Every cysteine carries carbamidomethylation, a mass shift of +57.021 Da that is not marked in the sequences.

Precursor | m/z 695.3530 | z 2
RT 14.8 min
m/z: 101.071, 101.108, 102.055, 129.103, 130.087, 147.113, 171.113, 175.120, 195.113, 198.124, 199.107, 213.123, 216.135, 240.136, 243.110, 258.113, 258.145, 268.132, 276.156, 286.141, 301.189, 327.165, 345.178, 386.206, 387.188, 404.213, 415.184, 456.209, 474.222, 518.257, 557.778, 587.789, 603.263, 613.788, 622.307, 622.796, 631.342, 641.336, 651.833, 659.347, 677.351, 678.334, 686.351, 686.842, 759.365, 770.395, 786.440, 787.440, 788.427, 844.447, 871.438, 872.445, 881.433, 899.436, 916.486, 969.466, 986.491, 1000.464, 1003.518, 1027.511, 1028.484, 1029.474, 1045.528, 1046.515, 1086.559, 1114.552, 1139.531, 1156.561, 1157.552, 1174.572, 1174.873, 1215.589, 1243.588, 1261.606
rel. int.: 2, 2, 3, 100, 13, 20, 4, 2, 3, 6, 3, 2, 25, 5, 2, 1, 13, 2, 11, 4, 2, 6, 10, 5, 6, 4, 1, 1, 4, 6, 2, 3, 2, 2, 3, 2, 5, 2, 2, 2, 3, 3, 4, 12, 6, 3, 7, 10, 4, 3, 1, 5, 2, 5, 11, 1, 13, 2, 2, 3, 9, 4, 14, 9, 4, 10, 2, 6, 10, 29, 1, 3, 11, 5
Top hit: SKEEERLNQEK (very high)
Mods: none; Share of listed intensity explained: 80%; Bond coverage: 10 of 10; Neutral mass: 1388.691 Da
Peaks accounted for: 129.103 is y1-H2O | 1174.572 is y9 | 216.135 is b2 | 147.113 is y1 | 1045.528 is y8 | 130.087 is y1-NH3 | 258.145 is y2-H2O | 986.491 is b8 | 686.842 is precursor-NH3++ | 276.156 is y2 | 1243.588 is b10 | 916.486 is y7 | 345.178 is b3 | 1114.552 is b9 | 1157.552 is y9-NH3 | 787.440 is y6 | 198.124 is b2-H2O | 387.188 is y3-NH3 | 327.165 is b3-H2O | 759.365 is b6 | 518.257 is y4 | 1156.561 is y9-H2O | 631.342 is y5 | 386.206 is y3-H2O | 872.445 is b7 | 686.351 is precursor-H2O++ | 1086.559 is a9 | 404.213 is y3 | 474.222 is b4 | 102.055 is E immonium | 199.107 is b2-NH3 | 587.789 is y9++ | 1027.511 is y8-H2O | 844.447 is a7 | 101.108 is K immonium | 101.071 is Q immonium | 603.263 is b5 | 557.778 is b9++ | 613.788 is b10-NH3++ | 651.833 is y10++ | 243.110 is internal-NQ | 969.466 is b8-NH3 | 456.209 is b4-H2O

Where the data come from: The biological source of the sample is Homo sapiens. Experimental condition: material: cell line; strain: CAOV3. Digestion was done with trypsin. The spectra were recorded with HCD fragmentation.